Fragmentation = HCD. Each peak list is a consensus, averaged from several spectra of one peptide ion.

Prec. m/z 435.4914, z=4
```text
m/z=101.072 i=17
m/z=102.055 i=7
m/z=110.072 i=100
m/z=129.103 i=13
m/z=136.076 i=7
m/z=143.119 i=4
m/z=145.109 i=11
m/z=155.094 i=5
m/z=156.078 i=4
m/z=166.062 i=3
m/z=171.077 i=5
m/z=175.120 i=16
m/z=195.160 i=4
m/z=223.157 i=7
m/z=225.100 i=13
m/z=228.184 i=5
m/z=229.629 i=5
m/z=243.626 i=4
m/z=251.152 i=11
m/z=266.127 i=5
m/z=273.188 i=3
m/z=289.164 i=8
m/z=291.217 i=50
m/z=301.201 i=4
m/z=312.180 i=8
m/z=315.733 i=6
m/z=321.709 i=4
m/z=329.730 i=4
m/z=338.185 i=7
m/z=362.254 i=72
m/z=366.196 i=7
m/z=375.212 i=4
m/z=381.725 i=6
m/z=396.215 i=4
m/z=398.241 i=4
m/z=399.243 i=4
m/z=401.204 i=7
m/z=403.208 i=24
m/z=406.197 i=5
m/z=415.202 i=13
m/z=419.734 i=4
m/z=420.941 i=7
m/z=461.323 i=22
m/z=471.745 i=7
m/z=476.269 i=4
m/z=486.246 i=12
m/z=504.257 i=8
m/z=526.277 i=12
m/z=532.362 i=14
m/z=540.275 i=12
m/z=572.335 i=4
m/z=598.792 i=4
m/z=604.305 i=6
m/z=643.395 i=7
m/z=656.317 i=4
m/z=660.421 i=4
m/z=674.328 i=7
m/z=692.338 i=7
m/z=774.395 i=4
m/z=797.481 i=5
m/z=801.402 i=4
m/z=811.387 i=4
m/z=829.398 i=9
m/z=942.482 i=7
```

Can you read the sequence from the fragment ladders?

Precursor m/z 435.4914, charge 4+, neutral mass 1737.936 Da.

y ions, from the C-terminus, starting at water plus a proton (19.018):
y1 291.217: +272.199 = K(+144.10)
y2 362.254: +71.037 = A
y3 461.323: +99.069 = V
y4 532.362: +71.039 = A
y5 660.421: +128.059 = Q
y6 797.481: +137.060 = H
What is left from the last y ion to MH+: 941.46 = residues left unassigned

The b-ion series, read from the N-terminus, with a start of 1.007 (one proton):
b2 289.164: +288.157 = a gap that may be G + S, after taking off the terminal +144.10 (this step gives no order)
b3 403.208: +114.044 = N
b4 504.257: +101.049 = T
b6 692.338: +188.081 = a gap that may be G + M, or S + T (this step gives no order)
b7 829.398: +137.060 = H
b8 942.482: +113.084 = L/I

These singly charged ions give only part of the sequence: <288.157>NT<188.081>HLHQAVAK[+144.1021]. L is written for L/I.

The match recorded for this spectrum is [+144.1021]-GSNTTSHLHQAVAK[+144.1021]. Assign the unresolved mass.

[+144.1021]-GS weighs 288.156, for the gap of 288.157.
TS weighs 188.080, for the gap of 188.081.
The whole peptide comes to 1737.937 Da, against 1737.936 measured.

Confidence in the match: 0.99
Peak identities:
y1: 291.217
y2: 362.254
y3: 461.323
y4: 532.362
y5: 660.421
y6: 797.481
y6^2: 399.243
b2: 289.164
b3: 403.208
b4: 504.257
b6: 692.338
b7: 829.398
b7^2: 415.202
b8: 942.482
b8^2: 471.745
b9^2: 540.275
b10^2: 604.305
y5-NH3: 643.395
b4-H2O: 486.246
b6-H2O: 674.328
b7-H2O: 811.387
b7-H2O^2: 406.197
a3: 375.212
a4: 476.269
a7: 801.402
internal HL-CO: 223.157
internal SH: 225.100
internal HL: 251.152
internal HQ: 266.127
internal SHL: 338.185
imm. Q: 101.072
imm. H: 110.072
tag ion: 145.109